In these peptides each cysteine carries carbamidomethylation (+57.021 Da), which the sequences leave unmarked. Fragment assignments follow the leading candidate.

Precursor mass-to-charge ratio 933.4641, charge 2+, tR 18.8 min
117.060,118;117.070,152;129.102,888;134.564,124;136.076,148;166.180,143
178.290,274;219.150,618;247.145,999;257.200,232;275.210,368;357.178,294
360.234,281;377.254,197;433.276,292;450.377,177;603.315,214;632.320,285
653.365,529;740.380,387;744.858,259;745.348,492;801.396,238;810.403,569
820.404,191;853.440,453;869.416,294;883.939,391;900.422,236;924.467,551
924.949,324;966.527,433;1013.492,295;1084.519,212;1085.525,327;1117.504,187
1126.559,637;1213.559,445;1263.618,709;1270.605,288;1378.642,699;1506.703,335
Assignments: 129.10 = y1-H2O, 136.08 = immonium Y, 219.15 = a2, 247.15 = b2, 257.20 = y2-H2O, 275.21 = y2, 357.18 = internal LQD, 360.23 = b3, 433.28 = y4, 603.32 = b5, 632.32 = y11 2+, 653.37 = y6, 740.38 = b6, 744.86 = y13-H2O 2+, 745.35 = y13-NH3 2+, 801.40 = y14-H2O 2+, 810.40 = y14 2+, 853.44 = y8, 883.94 = y15 2+, 924.47 = precursor-H2O 2+, 924.95 = precursor-NH3 2+, 966.53 = y9, 1013.49 = b8, 1084.52 = b9, 1126.56 = y10, 1213.56 = b10, 1263.62 = y11, 1270.61 = b11, 1378.64 = y12, 1506.70 = y13
Peptide: VFLQDHCLAEGYGTKK
P(correct): 99%
Monoisotopic mass: 1864.9142 Da | Mass error: -0.3 ppm | Bond coverage: 13 of 15 | Precursor neutral mass: 1864.914 Da | Stretches of unproven order: G13-T14

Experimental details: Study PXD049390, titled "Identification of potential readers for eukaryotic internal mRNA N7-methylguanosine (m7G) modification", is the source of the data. Sample from Homo sapiens. Sample conditions: strain: HepG2; material: cell lysate; extract: biotinylated RNA probe streptavidin pull-down; fraction: gel band 03. Digestion enzyme: trypsin. Measurements were performed with Orbitrap Fusion Lumos as the instrument.